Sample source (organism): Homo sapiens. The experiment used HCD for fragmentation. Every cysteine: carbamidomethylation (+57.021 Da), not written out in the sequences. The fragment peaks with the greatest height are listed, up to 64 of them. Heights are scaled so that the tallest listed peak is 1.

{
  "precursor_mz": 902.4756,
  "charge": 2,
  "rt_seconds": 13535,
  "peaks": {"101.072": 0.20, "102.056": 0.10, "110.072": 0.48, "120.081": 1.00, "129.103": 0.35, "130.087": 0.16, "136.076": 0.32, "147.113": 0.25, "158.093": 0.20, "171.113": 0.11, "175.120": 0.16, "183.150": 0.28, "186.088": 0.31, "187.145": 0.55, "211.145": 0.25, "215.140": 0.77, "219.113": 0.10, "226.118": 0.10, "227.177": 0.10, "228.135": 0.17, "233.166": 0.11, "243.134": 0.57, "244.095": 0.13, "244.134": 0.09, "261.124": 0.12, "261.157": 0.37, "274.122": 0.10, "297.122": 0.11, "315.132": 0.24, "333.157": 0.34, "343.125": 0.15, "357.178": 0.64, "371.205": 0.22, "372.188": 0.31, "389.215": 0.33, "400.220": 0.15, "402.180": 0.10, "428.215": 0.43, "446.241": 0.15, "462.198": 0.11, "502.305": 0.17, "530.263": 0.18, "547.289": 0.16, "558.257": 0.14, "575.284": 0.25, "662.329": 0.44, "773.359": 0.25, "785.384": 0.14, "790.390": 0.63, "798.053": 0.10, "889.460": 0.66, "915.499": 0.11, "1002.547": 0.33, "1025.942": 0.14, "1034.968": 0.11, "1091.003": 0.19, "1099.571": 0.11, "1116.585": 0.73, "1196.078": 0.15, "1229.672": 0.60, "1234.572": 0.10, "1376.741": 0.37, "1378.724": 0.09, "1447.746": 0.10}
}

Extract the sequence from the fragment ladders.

The 2+ precursor ion, m/z 902.4756, has neutral mass 1802.937 Da.

y ions in order from the C-terminus, measured from water plus a proton (19.018):
y1 147.113: +128.095 = K
y2 261.157: +114.044 = N
y3 389.215: +128.058 = Q
y4 502.305: +113.090 = L/I
y5 662.329: +160.024 = C(+57.02)
y6 790.390: +128.061 = Q
y7 889.460: +99.070 = V
y8 1002.547: +113.087 = L/I
y9 1116.585: +114.038 = N
y10 1229.672: +113.087 = L/I
y11 1376.741: +147.069 = F
Step from the last y ion to MH+: 427.20 = a gap that this step does not resolve

b ions read from the N-terminal end; the starting point is a proton (1.007):
b2 243.134: +242.127 = maybe E + L/I, or K + N; order not shown
b3 357.178: +114.044 = N
b4 428.215: +71.037 = A
b5 575.284: +147.069 = F
b(n) 915.499: +340.215 = a gap that this step does not resolve

Sequence with mass gaps: [242.127 Da]NAFLNLVQCLQNK. I and L are not distinguished.

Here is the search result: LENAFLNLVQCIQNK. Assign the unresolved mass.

242.127 Da is LE, whose residues add up to 242.127.
Calculated mass 1802.935 Da; observed 1802.937 Da.

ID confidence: 99%
Assigned peaks:
ion	m/z
y1	147.113
y2	261.157
y3	389.215
y4	502.305
y5	662.329
y6	790.390
y7	889.460
y8	1002.547
y9	1116.585
y10	1229.672
y11	1376.741
b2	243.134
b3	357.178
b4	428.215
b5	575.284
b8	915.499
y1-H2O	129.103
y1-NH3	130.087
y3-H2O	371.205
y3-NH3	372.188
y6-NH3	773.359
b5-NH3	558.257
b7-NH3	785.384
a2	215.140
a4	400.220
a5	547.289
int. NA-CO	158.093
int. NA	186.088
int. AF	219.113
int. LN	228.135
int. EN	244.095
int. CI	274.122
int. ENA-H2O	297.122
int. ENA	315.132
int. NAF	333.157
int. QCI	402.180
int. NAFL	446.241
int. ENAF	462.198
immonium Q	101.072
immonium E	102.056
immonium F	120.081